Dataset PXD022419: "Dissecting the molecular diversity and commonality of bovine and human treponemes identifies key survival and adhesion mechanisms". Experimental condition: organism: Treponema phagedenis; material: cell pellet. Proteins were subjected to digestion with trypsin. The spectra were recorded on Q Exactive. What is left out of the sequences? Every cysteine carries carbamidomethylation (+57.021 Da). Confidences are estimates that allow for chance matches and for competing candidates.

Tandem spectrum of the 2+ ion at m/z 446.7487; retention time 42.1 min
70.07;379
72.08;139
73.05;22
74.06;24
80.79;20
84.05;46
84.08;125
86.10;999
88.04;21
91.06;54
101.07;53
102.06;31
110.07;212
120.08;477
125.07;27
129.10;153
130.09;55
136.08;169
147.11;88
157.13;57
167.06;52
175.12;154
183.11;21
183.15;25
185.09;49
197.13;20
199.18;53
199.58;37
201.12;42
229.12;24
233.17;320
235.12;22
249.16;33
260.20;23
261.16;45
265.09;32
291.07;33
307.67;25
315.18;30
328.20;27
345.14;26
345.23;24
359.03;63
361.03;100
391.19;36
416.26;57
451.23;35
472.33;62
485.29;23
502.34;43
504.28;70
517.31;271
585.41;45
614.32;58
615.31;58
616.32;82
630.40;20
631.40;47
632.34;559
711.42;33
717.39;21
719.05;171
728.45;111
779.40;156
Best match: LFDTAGIR 75%; LFDTAGLR 10%; IFDTAGLR 10%
Leucine and isoleucine cannot be told apart here.
Neutral mass: 891.483 Da
Peak identities for the leading candidate: 74.06 -> Imm-T; 86.10 -> Imm-L/I; 88.04 -> Imm-D; 120.08 -> Imm-F; 175.12 -> y1; 233.17 -> a2; 261.16 -> b2; 307.67 -> y6-H2O^2+; 328.20 -> y3-NH3; 345.14 -> internal DTAG; 345.23 -> y3; 416.26 -> y4; 517.31 -> y5; 614.32 -> y6-H2O; 615.31 -> y6-NH3; 632.34 -> y6; 779.40 -> y7